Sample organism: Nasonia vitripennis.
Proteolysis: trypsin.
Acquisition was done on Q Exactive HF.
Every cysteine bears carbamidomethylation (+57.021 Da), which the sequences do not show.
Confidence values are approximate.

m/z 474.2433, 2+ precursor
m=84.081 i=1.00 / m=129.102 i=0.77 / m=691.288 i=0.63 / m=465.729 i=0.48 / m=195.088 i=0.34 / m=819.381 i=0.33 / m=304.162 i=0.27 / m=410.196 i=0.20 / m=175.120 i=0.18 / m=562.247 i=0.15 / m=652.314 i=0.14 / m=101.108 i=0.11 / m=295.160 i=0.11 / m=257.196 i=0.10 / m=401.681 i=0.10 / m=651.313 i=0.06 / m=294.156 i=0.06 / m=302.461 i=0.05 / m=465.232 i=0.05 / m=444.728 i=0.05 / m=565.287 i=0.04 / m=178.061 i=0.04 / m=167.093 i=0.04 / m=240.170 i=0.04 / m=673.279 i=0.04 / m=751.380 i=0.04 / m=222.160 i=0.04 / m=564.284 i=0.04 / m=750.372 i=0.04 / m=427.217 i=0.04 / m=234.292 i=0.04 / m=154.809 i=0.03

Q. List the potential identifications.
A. KKEEEER
How sure: almost certain

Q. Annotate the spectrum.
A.
m/z 175.120: y1
m/z 304.162: y2
m/z 562.247: y4
m/z 691.288: y5
m/z 819.381: y6
m/z 410.196: y6^2+
m/z 257.196: b2
m/z 673.279: y5-H2O
m/z 401.681: y6-NH3^2+
m/z 240.170: b2-NH3
m/z 101.108: a1
m/z 465.232: precursor-H2O^2+
m/z 465.729: precursor-NH3^2+
m/z 84.081: imm K-NH3

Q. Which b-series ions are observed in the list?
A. b2.